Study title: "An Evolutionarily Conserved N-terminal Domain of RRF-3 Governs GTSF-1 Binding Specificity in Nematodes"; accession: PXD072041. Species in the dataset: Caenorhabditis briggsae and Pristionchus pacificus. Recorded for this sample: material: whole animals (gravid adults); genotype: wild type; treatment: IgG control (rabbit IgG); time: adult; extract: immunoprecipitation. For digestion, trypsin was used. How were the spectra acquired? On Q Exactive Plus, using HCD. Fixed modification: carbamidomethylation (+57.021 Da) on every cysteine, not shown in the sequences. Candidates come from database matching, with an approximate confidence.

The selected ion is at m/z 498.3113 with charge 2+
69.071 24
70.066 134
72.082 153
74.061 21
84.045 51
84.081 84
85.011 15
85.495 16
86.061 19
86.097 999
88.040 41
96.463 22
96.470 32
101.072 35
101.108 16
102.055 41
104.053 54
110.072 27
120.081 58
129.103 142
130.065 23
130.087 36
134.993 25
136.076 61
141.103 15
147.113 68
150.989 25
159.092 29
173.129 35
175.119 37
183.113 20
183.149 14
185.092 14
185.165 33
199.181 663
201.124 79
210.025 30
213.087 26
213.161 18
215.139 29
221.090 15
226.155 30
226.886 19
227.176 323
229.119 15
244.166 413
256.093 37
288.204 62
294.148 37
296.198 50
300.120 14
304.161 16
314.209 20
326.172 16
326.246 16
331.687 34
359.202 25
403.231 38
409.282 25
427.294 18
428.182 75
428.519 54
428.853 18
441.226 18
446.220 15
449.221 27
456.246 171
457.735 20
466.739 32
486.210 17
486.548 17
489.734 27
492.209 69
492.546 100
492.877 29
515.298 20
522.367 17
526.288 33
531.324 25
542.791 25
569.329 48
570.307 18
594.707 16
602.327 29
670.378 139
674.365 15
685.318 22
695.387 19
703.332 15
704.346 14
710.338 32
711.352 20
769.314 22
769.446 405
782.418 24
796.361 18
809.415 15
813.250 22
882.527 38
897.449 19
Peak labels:
147.113,y1
244.166,y2
456.246,y4
569.329,y5
670.378,y6
769.446,y7
882.527,y8
227.176,b2
326.246,b3
427.294,b4
129.103,y1-H2O
130.087,y1-NH3
226.155,y2-H2O
409.282,b4-H2O
522.367,b5-H2O
199.181,a2
173.129,int. VT-CO
183.113,int. VT-H2O
185.092,int. PD-CO
185.165,int. IV-CO
201.124,int. VT
213.087,int. PD
213.161,int. IV
215.139,int. TL
296.198,int. IVT-H2O
314.209,int. IVT
326.172,int. LPD
70.066,immonium P
72.082,immonium V
74.061,immonium T
84.081,immonium K-NH3
86.097,immonium L/I
88.040,immonium D
101.108,immonium K
Likeliest peptide: IIVTLPDPK
How sure: 99%
Next best: none
Molecular formula: C47H82N10O13 | Monoisotopic mass: 994.6063 Da | Precursor error: +1.8 ppm | Intensity explained: 69% | Bond coverage: 7 of 8 | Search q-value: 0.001 | Protein match: phospholipase A2 (WBGene00095726, A0A2A6BJM1) | Organism: Pristionchus pacificus | Neutral mass: 994.608 Da | Order taken from the database: P6-D7